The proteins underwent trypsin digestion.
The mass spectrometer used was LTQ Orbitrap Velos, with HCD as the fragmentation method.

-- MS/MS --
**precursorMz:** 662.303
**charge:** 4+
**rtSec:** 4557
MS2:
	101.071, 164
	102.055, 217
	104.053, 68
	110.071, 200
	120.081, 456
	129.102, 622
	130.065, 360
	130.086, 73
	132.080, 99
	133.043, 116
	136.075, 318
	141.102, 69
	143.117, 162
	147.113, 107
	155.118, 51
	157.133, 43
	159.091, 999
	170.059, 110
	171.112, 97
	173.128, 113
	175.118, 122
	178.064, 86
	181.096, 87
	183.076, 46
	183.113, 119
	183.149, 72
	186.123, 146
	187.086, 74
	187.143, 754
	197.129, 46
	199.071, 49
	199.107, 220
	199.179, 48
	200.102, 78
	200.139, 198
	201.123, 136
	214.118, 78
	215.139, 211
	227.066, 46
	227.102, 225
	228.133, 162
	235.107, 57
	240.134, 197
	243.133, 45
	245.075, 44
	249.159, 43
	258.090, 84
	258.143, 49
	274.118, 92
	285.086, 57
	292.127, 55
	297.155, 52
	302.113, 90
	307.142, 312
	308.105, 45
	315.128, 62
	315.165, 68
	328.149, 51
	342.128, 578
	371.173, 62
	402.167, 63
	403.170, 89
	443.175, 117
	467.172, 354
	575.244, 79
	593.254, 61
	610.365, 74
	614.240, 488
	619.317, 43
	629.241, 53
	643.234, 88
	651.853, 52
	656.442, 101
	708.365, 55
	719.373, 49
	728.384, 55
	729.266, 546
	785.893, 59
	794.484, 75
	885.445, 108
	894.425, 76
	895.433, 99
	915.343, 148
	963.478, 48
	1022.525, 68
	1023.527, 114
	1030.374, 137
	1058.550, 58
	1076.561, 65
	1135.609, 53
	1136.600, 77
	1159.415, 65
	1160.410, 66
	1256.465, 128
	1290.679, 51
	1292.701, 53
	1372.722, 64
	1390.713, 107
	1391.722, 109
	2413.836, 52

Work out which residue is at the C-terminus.
Residue: lysine (K).

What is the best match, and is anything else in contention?
EKGYDKELLNVTPEDWDFC[Carbamidomethyl]C[Carbamidomethyl]K
How sure: 99%

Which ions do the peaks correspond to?
ion	m/z
a1	102.055
immonium F	120.081
y1-H2O	129.102
y1-NH3	130.086
immonium C(cam)	133.043
immonium Y	136.075
y1	147.113
immonium W	159.091
b2-H2O	240.134
b2	258.143
b3-H2O	297.155
y2	307.142
b3	315.165
int TPE	328.149
int PED	342.128
int TPED	443.175
y3	467.172
b5-H2O	575.244
b5	593.254
y4	614.240
int PEDWD	643.234
y5	729.266
y6	915.343
b8	963.478
y7	1030.374
b9-H2O	1058.550
b9	1076.561
y8	1159.415
y8 isotope	1160.410
y9	1256.465
b12	1390.713
b12 isotope	1391.722

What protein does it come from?
5'-nucleotidase domain-containing protein 1 (NT5DC1, Q5TFE4), residues 44 to 64.